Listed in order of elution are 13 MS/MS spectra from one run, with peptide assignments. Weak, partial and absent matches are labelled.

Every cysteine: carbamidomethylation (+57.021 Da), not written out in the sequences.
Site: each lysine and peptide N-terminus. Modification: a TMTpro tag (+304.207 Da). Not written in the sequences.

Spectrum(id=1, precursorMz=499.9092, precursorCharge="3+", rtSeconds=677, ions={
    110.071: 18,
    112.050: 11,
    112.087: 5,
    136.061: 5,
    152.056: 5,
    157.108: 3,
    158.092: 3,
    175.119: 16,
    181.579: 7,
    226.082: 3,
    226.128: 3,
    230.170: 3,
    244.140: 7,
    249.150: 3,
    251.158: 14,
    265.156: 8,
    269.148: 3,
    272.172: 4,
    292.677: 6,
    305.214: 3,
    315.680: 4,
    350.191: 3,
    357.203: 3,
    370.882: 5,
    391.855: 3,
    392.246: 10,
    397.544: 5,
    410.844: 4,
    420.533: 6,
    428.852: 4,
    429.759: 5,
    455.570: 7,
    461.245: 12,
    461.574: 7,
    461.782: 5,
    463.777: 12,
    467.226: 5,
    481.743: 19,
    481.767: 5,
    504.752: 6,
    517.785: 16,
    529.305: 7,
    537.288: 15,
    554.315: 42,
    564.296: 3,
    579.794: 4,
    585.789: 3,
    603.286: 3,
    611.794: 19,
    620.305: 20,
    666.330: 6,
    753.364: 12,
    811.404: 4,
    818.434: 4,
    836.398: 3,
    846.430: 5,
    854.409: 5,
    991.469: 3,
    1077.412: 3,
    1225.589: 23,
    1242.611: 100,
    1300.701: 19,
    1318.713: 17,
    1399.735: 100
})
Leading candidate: SHTSEGPRS(+79.97)R
Est. probability: 99%
Molecular formula: C51[13C]7H98N19[15N]2O23P
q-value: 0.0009
Neutral mass: 1496.706 Da
Fragment assignments:
| m/z | ion |
|---|---|
| 110.071 | imm. H |
| 112.087 | imm. R-NH3 |
| 157.108 | y1-H2O+ |
| 158.092 | y1-NH3+ |
| 175.119 | y1+ |
| 244.140 | y2-H3PO4+ |
| 249.150 | y4-H3PO4++ |
| 265.156 | b2++ |
| 305.214 | cleaved tag |
| 315.680 | b3++ |
| 350.191 | b4-H2O++ |
| 392.246 | b1+ |
| 504.752 | y9-H3PO4++ |
| 529.305 | b2+ |
| 554.315 | y5-H3PO4+ |
| 818.434 | a5+ |
| 846.430 | b5+ |

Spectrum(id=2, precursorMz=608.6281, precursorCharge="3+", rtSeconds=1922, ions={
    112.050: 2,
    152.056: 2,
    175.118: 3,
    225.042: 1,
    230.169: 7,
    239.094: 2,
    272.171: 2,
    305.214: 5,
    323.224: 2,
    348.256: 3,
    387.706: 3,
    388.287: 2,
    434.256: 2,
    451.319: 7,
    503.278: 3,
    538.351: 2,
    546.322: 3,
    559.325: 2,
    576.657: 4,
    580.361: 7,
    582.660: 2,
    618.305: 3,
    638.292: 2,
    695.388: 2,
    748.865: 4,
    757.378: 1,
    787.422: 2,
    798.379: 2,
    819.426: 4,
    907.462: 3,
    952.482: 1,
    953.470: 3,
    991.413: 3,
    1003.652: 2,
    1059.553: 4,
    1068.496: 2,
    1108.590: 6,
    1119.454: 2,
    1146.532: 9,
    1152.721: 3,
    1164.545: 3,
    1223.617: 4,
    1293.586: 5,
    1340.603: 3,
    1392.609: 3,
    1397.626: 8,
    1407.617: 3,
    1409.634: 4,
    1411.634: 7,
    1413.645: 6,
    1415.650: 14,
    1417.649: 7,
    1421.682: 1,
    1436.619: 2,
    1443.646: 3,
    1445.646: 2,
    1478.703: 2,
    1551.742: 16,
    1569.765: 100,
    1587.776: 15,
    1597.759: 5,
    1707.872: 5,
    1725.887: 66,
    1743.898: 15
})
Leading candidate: ES(+79.97)DREQDEK
Est. probability: 90%
Molecular formula: C59[13C]14H121N16[15N]4O31P
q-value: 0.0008
Neutral mass: 1822.862 Da
Fragment assignments:
| m/z | ion |
|---|---|
| 305.214 | cleaved tag |
| 387.706 | b4-H3PO4++ |
| 434.256 | b1+ |
| 451.319 | y1+ |
| 503.278 | b2-H3PO4+ |
| 580.361 | y2+ |
| 618.305 | b3-H3PO4+ |
| 638.292 | b8-H3PO4++ |
| 695.388 | y3+ |
| 952.482 | y5+ |
| 1108.590 | y6+ |
| 1146.532 | b7-H3PO4+ |
| 1223.617 | y7+ |

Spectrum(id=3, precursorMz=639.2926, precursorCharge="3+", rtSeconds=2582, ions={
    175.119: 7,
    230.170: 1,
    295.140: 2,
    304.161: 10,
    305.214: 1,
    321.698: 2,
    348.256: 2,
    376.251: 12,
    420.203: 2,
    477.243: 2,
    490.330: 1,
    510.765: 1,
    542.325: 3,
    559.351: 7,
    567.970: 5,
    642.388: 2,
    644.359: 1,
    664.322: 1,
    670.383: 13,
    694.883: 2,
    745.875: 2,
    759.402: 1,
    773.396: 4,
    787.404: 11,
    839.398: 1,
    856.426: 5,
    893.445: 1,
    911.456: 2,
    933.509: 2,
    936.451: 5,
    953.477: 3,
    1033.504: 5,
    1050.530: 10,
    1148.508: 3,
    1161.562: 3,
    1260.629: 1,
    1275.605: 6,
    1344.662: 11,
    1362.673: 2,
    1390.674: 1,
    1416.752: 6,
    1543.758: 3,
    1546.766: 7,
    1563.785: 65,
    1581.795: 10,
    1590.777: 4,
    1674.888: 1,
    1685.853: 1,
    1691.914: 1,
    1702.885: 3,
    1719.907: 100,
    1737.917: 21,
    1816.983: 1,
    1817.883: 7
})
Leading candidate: APS(+79.97)QPPS(+79.97)PTREER
Est. probability: 98%
Molecular formula: C68[13C]7H125N21[15N]2O31P2
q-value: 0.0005
Neutral mass: 1914.856 Da
Fragment assignments:
| m/z | ion |
|---|---|
| 175.119 | y1+ |
| 304.161 | y2+ |
| 305.214 | cleaved tag |
| 348.256 | a1+ |
| 376.251 | b1+ |
| 477.243 | y8-H3PO4++ |
| 542.325 | b3-H3PO4+ |
| 670.383 | b4-H3PO4+ |
| 787.404 | y6+ |
| 856.426 | y7-H3PO4+ |
| 953.477 | y8-H3PO4+ |
| 1050.530 | y9-H3PO4+ |
| 1148.508 | y9+ |

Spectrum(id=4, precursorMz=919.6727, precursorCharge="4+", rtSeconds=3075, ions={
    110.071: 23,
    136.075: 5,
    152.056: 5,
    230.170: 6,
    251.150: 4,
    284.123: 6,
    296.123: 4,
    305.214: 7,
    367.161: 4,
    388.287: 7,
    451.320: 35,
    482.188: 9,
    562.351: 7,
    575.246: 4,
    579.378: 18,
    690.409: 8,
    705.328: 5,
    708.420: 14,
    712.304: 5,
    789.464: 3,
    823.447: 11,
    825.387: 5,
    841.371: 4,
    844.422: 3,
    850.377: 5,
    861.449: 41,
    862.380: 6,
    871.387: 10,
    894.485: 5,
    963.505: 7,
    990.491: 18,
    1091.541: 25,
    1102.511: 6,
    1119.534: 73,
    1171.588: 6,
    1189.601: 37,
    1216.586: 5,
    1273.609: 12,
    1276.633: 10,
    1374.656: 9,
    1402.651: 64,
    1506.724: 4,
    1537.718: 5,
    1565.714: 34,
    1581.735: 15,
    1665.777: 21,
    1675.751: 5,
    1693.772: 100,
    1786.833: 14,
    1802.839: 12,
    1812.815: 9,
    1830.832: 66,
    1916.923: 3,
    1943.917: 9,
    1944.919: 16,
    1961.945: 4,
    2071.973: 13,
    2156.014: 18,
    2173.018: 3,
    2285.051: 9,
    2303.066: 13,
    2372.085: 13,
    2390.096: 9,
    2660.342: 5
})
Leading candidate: RGGGGGDEEPGEYQHIQTESPES(+79.97)ADEQK
Est. probability: 95%
Molecular formula: C137[13C]14H234N39[15N]4O61P
Neutral mass: 3674.662 Da
Fragment assignments:
| m/z | ion |
|---|---|
| 110.071 | imm. H |
| 136.075 | imm. Y |
| 251.150 | int HI |
| 284.123 | int EPG |
| 305.214 | cleaved tag |
| 451.320 | y1+ |
| 562.351 | y2-NH3+ |
| 575.246 | int PGEYQ |
| 579.378 | y2+ |
| 690.409 | y3-H2O+ |
| 708.420 | y3+ |
| 712.304 | int PGEYQH |
| 823.447 | y4+ |
| 844.422 | b7-NH3+ |
| 861.449 | b7+ |
| 894.485 | y5+ |
| 963.505 | y6-H3PO4+ |
| 990.491 | b8+ |
| 1091.541 | a9+ |
| 1102.511 | b9-NH3+ |
| 1119.534 | b9+ |
| 1189.601 | y8-H3PO4+ |
| 1216.586 | b10+ |
| 1273.609 | b11+ |
| 1276.633 | y9-H3PO4+ |
| 1374.656 | a12+ |
| 1402.651 | b12+ |
| 1506.724 | y11-H3PO4+ |
| 1537.718 | a13+ |
| 1565.714 | b13+ |
| 1665.777 | a14+ |
| 1675.751 | b14-H2O+ |
| 1693.772 | b14+ |
| 1802.839 | a15+ |
| 1812.815 | b15-H2O+ |
| 1830.832 | b15+ |
| 1943.917 | b16+ |
| 1944.919 | b16+ M+1 |
| 2071.973 | b17+ |
| 2173.018 | b18+ |
| 2285.051 | b19-NH3+ |
| 2372.085 | b20-NH3+ |

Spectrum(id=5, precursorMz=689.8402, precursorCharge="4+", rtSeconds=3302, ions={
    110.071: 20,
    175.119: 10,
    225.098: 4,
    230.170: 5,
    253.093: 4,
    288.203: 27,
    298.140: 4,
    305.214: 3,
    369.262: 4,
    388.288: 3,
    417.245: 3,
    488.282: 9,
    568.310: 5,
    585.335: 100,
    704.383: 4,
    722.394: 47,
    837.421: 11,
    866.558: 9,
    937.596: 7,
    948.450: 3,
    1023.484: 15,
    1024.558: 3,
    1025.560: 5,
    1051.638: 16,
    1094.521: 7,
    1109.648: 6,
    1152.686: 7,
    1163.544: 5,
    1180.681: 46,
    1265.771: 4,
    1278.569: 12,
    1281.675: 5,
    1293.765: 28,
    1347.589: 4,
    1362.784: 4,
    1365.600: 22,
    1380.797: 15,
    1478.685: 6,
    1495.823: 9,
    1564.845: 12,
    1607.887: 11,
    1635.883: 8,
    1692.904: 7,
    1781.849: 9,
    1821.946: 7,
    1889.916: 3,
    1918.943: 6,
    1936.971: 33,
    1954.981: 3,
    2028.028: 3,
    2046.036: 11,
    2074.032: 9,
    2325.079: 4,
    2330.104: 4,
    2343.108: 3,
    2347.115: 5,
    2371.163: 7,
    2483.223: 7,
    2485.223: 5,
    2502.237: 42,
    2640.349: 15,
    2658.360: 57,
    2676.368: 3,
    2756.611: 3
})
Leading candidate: KEANELSDS(+79.97)AGEDHPAELR
Est. probability: 99%
Molecular formula: C100[13C]14H185N28[15N]4O44P
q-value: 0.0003
Neutral mass: 2755.332 Da
Fragment assignments:
| m/z | ion |
|---|---|
| 110.071 | imm. H |
| 175.119 | y1+ |
| 225.098 | int DH-CO |
| 253.093 | int DH |
| 288.203 | y2+ |
| 298.140 | int PAE |
| 305.214 | cleaved tag |
| 369.262 | b1++ |
| 417.245 | y3+ |
| 488.282 | y4+ |
| 568.310 | y5-NH3+ |
| 585.335 | y5+ |
| 704.383 | y6-H2O+ |
| 722.394 | y6+ |
| 837.421 | y7+ |
| 866.558 | b2+ |
| 937.596 | b3+ |
| 948.450 | y8-H2O+ |
| 1023.484 | y9+ |
| 1051.638 | b4+ |
| 1094.521 | y10+ |
| 1152.686 | a5+ |
| 1163.544 | y11-H3PO4+ |
| 1180.681 | b5+ |
| 1265.771 | a6+ |
| 1278.569 | y12-H3PO4+ |
| 1293.765 | b6+ |
| 1362.784 | b7-H2O+ |
| 1365.600 | y13-H3PO4+ |
| 1380.797 | b7+ |
| 1478.685 | y14-H3PO4+ |
| 1495.823 | b8+ |
| 1564.845 | b9-H3PO4+ |
| 1635.883 | b10-H3PO4+ |
| 1692.904 | b11-H3PO4+ |
| 1821.946 | b12-H3PO4+ |
| 1936.971 | b13-H3PO4+ |
| 2074.032 | b14-H3PO4+ |
| 2371.163 | b17-H3PO4+ |

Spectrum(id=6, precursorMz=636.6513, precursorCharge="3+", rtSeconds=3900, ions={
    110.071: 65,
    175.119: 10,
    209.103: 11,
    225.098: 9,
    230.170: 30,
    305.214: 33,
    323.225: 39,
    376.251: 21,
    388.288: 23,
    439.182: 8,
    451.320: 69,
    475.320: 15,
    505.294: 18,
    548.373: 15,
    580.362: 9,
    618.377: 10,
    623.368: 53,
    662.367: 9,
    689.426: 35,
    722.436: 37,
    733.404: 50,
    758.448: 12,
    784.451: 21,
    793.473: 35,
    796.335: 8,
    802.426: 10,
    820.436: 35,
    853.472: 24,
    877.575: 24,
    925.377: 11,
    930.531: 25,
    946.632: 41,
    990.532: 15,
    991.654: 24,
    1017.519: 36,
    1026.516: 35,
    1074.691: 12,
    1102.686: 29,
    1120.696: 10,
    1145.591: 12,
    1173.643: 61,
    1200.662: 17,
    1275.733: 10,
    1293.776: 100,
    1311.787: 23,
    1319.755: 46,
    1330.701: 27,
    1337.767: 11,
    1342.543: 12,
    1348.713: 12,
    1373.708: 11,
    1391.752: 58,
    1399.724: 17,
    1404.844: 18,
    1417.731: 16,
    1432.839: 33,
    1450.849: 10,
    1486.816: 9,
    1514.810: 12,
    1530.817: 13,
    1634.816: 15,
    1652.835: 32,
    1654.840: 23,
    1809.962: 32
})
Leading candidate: AEIDSHS(+79.97)FGEK
Est. probability: 99%
Molecular formula: C68[13C]14H129N16[15N]4O29P
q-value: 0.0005
Neutral mass: 1906.932 Da
Fragment assignments:
| m/z | ion |
|---|---|
| 110.071 | imm. H |
| 305.214 | cleaved tag |
| 376.251 | b1+ |
| 451.320 | y1+ |
| 505.294 | b2+ |
| 580.362 | y2+ |
| 618.377 | b3+ |
| 733.404 | b4+ |
| 784.451 | y4+ |
| 802.426 | b5-H2O+ |
| 820.436 | b5+ |
| 853.472 | y5-H3PO4+ |
| 990.532 | y6-H3PO4+ |
| 1026.516 | b7-H3PO4+ |

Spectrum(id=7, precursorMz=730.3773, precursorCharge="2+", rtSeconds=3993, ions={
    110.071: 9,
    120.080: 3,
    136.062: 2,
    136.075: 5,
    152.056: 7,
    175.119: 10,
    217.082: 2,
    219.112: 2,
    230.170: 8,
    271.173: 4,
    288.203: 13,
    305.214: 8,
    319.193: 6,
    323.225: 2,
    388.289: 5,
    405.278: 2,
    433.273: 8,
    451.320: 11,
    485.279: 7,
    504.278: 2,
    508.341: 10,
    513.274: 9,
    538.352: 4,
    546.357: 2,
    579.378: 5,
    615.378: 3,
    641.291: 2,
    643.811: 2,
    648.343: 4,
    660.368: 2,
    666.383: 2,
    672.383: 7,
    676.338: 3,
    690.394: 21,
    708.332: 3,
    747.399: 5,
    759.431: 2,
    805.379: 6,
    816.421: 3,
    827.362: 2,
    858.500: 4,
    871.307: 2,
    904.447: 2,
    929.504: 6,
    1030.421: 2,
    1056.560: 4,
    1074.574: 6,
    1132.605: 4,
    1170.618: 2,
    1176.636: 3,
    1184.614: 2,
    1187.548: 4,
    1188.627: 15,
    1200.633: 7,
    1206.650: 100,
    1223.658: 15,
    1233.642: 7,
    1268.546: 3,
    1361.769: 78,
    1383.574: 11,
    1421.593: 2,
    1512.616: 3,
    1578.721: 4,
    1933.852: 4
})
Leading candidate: QLS(+79.97)SGVSEIR
Est. probability: 85%
Molecular formula: C52[13C]7H104N15[15N]2O23P
Neutral mass: 1458.740 Da
Fragment assignments:
| m/z | ion |
|---|---|
| 175.119 | y1+ |
| 271.173 | y2-NH3+ |
| 288.203 | y2+ |
| 305.214 | cleaved tag |
| 405.278 | a1+ |
| 433.273 | b1+ |
| 504.278 | y4+ |
| 546.357 | b2+ |
| 615.378 | b3-H3PO4+ |
| 660.368 | y6+ |
| 747.399 | y7+ |
| 759.431 | b5-H3PO4+ |
| 816.421 | y8-H3PO4+ |
| 858.500 | b6-H3PO4+ |
| 929.504 | y9-H3PO4+ |
| 1074.574 | b8-H3PO4+ |

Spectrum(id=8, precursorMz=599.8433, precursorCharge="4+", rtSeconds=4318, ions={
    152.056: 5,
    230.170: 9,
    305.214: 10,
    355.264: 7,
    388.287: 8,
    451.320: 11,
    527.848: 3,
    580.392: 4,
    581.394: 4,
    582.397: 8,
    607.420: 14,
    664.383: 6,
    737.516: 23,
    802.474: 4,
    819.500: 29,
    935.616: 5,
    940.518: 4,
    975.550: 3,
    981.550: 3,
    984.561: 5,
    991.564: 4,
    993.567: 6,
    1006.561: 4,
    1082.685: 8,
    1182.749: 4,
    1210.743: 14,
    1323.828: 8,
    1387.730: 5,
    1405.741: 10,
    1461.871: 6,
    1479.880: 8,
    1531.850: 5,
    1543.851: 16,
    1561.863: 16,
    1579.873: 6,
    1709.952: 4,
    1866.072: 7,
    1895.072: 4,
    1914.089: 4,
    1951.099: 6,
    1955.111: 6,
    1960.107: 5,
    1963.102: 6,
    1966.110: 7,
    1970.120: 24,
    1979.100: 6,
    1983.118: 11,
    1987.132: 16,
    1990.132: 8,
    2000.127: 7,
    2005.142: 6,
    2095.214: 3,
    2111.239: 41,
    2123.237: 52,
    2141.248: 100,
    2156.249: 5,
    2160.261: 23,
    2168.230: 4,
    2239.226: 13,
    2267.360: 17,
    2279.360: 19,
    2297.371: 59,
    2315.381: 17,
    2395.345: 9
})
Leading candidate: KPTFQLSS(+79.97)PDRK
Est. probability: 75%
Other possibilities: KPTFQLS(+79.97)SPDRK (20%)
Neutral mass: 2395.344 Da
Fragment assignments under the best match:
| m/z | ion |
|---|---|
| 305.214 | cleaved tag |
| 451.320 | y1+ |
| 607.420 | y2+ |
| 737.516 | b1+ |
| 802.474 | y4-NH3+ |
| 819.500 | y4+ |
| 935.616 | b3+ |
| 975.550 | y6-H3PO4+ |
| 1082.685 | b4+ |
| 1182.749 | a5+ |
| 1210.743 | b5+ |
| 1323.828 | b6+ |
| 1479.880 | b8-H3PO4+ |
| 1561.863 | y11-H3PO4+ |

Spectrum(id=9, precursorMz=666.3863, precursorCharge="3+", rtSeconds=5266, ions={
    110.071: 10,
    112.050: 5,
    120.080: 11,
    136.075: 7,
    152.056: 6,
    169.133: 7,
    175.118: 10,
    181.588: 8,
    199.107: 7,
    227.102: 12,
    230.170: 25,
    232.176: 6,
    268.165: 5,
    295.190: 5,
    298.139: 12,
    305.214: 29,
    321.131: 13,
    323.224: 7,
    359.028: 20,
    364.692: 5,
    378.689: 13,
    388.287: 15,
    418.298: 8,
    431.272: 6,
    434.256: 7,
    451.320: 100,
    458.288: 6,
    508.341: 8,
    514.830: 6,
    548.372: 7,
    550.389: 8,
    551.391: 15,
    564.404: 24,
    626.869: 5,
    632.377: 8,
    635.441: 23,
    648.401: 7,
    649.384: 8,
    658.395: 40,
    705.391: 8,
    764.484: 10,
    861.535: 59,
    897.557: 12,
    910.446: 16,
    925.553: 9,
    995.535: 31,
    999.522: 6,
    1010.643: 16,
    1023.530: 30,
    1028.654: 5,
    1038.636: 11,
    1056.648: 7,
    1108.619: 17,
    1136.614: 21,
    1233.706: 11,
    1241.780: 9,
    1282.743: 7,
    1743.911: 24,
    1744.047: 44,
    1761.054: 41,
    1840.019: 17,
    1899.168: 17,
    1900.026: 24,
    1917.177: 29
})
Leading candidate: QRS(+79.97)PGLLPEALK
Est. probability: 99%
Molecular formula: C74[13C]14H152N19[15N]4O26P
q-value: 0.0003
Neutral mass: 1996.137 Da
Fragment assignments:
| m/z | ion |
|---|---|
| 268.165 | int PGL |
| 295.190 | b2++ |
| 298.139 | int PEA |
| 305.214 | cleaved tag |
| 378.689 | b3++ |
| 431.272 | y5++ |
| 451.320 | y1+ |
| 564.404 | y2+ |
| 635.441 | y3+ |
| 658.395 | b3-H3PO4+ |
| 764.484 | y4+ |
| 861.535 | y5+ |
| 910.446 | b5+ |
| 925.553 | b6-H3PO4+ |
| 995.535 | a6+ |
| 1023.530 | b6+ |
| 1038.636 | b7-H3PO4+ |
| 1108.619 | a7+ |
| 1136.614 | b7+ |
| 1241.780 | y9+ |

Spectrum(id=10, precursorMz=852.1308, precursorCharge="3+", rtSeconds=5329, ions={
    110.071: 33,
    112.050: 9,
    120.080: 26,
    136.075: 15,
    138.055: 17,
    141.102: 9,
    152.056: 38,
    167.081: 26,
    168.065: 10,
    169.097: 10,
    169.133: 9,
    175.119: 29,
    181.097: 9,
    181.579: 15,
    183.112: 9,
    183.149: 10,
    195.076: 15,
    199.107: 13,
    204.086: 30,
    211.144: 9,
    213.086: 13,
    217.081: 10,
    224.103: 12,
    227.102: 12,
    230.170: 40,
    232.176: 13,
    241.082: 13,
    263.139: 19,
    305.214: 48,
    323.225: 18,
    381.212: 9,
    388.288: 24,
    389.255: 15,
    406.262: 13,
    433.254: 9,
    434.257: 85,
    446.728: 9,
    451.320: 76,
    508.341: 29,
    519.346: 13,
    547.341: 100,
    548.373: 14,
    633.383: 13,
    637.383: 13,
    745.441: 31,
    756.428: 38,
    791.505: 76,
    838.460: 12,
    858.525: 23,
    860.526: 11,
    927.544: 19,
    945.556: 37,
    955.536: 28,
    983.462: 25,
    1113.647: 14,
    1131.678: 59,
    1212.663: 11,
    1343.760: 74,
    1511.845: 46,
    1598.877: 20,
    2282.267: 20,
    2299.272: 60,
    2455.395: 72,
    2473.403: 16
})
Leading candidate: ELPTLSPAPDTGLS(+79.97)PSKR
Est. probability: 98%
Molecular formula: C97[13C]14H187N24[15N]4O37P
Neutral mass: 2553.371 Da
Fragment assignments:
| m/z | ion |
|---|---|
| 141.102 | int PA-CO |
| 169.097 | int PA |
| 175.119 | y1+ |
| 181.097 | int PT-H2O |
| 183.149 | int LP-CO |
| 199.107 | int PT |
| 211.144 | int LP |
| 213.086 | int PD |
| 217.081 | int DT |
| 305.214 | cleaved tag |
| 406.262 | a1+ |
| 434.257 | b1+ |
| 519.346 | a2+ |
| 547.341 | b2+ |
| 745.441 | b4+ |
| 756.428 | y12-H3PO4++ |
| 791.505 | y4+ |
| 858.525 | b5+ |
| 860.526 | y5-H3PO4+ |
| 927.544 | b6-H2O+ |
| 945.556 | b6+ |
| 955.536 | y16-H3PO4++ |
| 1113.647 | b8+ |
| 1131.678 | y8-H3PO4+ |
| 1343.760 | y10-H3PO4+ |
| 1511.845 | y12-H3PO4+ |
| 1598.877 | y13-H3PO4+ |
| 2282.267 | b17-H3PO4+ |

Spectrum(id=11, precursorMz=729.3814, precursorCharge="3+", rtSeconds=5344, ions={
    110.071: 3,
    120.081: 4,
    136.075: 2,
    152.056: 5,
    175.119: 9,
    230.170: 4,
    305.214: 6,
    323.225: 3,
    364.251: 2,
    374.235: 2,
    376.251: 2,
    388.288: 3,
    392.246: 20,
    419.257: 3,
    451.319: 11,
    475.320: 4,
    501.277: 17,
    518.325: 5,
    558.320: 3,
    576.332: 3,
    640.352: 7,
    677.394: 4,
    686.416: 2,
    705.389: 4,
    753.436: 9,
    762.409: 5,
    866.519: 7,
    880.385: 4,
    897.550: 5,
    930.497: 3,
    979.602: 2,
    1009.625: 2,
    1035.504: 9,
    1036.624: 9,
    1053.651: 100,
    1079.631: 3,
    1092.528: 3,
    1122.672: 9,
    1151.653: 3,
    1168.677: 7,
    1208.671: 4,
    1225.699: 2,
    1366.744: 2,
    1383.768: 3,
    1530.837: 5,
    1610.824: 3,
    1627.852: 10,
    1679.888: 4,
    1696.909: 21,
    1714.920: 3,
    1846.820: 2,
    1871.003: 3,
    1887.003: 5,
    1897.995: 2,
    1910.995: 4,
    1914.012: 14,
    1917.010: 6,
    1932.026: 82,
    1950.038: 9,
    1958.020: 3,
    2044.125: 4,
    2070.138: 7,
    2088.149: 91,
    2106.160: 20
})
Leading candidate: SPS(+79.97)FGTGDGLLLRPQTR
Est. probability: 90%
Other possibilities: S(+79.97)PSFGTGDGLLLRPQTR (5%)
Molecular formula: C86[13C]7H154N25[15N]2O31P
Neutral mass: 2185.122 Da
Fragment assignments under the best match:
| m/z | ion |
|---|---|
| 120.081 | imm. F |
| 175.119 | y1+ |
| 305.214 | cleaved tag |
| 364.251 | a1+ |
| 392.246 | b1+ |
| 501.277 | y4+ |
| 518.325 | y9-H2O++ |
| 558.320 | b3-H3PO4+ |
| 576.332 | y10-NH3++ |
| 640.352 | y5-NH3+ |
| 705.389 | b4-H3PO4+ |
| 753.436 | y6-NH3+ |
| 762.409 | b5-H3PO4+ |
| 866.519 | y7-NH3+ |
| 979.602 | y8-NH3+ |
| 1035.504 | b8-H3PO4+ |
| 1036.624 | y9-NH3+ |
| 1053.651 | y9+ |
| 1092.528 | b9-H3PO4+ |
| 1151.653 | y10-NH3+ |
| 1168.677 | y10+ |
| 1208.671 | y11-NH3+ |
| 1225.699 | y11+ |
| 1366.744 | y13-NH3+ |
| 1383.768 | y13+ |
| 1530.837 | y14+ |
| 1696.909 | y16-H3PO4+ |

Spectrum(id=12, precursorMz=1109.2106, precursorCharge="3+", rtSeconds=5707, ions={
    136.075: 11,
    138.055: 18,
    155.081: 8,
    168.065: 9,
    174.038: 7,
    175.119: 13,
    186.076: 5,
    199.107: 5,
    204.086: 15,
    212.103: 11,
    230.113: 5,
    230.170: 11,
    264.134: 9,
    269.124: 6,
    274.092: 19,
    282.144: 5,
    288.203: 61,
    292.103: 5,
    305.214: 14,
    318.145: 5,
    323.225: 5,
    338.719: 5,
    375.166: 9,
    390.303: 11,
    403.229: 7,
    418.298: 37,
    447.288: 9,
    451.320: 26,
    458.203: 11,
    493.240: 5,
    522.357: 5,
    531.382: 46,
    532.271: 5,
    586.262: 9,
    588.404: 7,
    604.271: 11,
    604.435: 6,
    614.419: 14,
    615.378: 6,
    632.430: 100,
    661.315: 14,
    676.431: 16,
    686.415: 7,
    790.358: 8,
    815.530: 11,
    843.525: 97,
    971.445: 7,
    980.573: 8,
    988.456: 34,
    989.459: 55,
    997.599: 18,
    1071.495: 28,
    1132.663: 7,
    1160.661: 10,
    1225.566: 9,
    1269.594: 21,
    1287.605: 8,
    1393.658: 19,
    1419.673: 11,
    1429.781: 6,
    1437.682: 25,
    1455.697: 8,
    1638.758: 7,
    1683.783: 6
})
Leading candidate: LLTPNPGYGTQVGTSPAPTT(+79.97)PTEEEDLR
Est. probability: 45%
Other possibilities: LLTPNPGYGTQVGTS(+79.97)PAPTTPTEEEDLR (35%); LLTPNPGYGT(+79.97)QVGTSPAPTTPTEEEDLR (10%)
Neutral mass: 3324.610 Da
Fragment assignments under the best match:
| m/z | ion |
|---|---|
| 136.075 | imm. Y |
| 155.081 | int PG |
| 175.119 | y1+ |
| 199.107 | int TP |
| 212.103 | int PN |
| 230.113 | int TQ |
| 269.124 | int NPG |
| 288.203 | y2+ |
| 305.214 | cleaved tag |
| 318.145 | int PGY |
| 375.166 | int PGYG |
| 390.303 | a1+ |
| 403.229 | y3+ |
| 418.298 | b1+ |
| 531.382 | b2+ |
| 532.271 | y4+ |
| 586.262 | int PNPGYG |
| 604.271 | int PGYGTQ |
| 604.435 | a3+ |
| 614.419 | b3-H2O+ |
| 632.430 | b3+ |
| 661.315 | y5+ |
| 790.358 | y6+ |
| 815.530 | a5+ |
| 843.525 | b5+ |
| 980.573 | b7-NH3+ |
| 988.456 | y8+ |
| 997.599 | b7+ |
| 1071.495 | y9-H3PO4+ |
| 1132.663 | a8+ |
| 1160.661 | b8+ |
| 1269.594 | y11-H3PO4+ |
| 1437.682 | y13-H3PO4+ |

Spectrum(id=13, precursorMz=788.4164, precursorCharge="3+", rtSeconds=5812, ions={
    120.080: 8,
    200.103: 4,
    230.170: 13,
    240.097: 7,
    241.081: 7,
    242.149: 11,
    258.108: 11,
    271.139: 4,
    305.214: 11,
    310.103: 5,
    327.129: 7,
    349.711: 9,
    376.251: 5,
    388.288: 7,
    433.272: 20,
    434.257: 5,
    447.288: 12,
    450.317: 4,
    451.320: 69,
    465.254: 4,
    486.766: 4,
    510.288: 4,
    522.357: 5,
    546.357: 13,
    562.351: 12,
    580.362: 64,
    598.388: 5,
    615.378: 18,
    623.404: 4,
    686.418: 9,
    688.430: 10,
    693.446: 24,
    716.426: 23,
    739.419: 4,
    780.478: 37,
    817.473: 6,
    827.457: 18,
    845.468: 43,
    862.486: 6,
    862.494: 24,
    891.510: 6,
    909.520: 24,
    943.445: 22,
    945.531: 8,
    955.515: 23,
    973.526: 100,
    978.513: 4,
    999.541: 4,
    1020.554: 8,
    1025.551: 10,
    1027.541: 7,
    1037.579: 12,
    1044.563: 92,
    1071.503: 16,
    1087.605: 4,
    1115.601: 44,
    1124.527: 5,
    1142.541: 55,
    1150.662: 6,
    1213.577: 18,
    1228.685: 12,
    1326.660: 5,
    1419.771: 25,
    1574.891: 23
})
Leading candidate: QLS(+79.97)TEQAALQESLEK
Est. probability: 90%
Other possibilities: QLST(+79.97)EQAALQESLEK (5%)
Molecular formula: C86[13C]14H170N21[15N]4O37P
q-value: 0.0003
Neutral mass: 2362.227 Da
Fragment assignments under the best match:
| m/z | ion |
|---|---|
| 200.103 | int QA |
| 240.097 | int EQ-H2O |
| 242.149 | int LQ |
| 258.108 | int EQ |
| 271.139 | int QAA |
| 305.214 | cleaved tag |
| 433.272 | b1+ |
| 451.320 | y1+ |
| 510.288 | y6-H2O++ |
| 546.357 | b2+ |
| 562.351 | y2-H2O+ |
| 580.362 | y2+ |
| 615.378 | b3-H3PO4+ |
| 693.446 | y3+ |
| 716.426 | b4-H3PO4+ |
| 780.478 | y4+ |
| 845.468 | b5-H3PO4+ |
| 891.510 | y5-H2O+ |
| 909.520 | y5+ |
| 943.445 | b5+ |
| 973.526 | b6-H3PO4+ |
| 1020.554 | y6-NH3+ |
| 1037.579 | y6+ |
| 1044.563 | b7-H3PO4+ |
| 1071.503 | b6+ |
| 1115.601 | b8-H3PO4+ |
| 1124.527 | b7-H2O+ |
| 1142.541 | b7+ |
| 1150.662 | y7+ |
| 1213.577 | b8+ |
| 1228.685 | b9-H3PO4+ |
| 1326.660 | b9+ |

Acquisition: The origin of the sample is Mus musculus. Digestion enzyme: trypsin. Run on Orbitrap Fusion Lumos.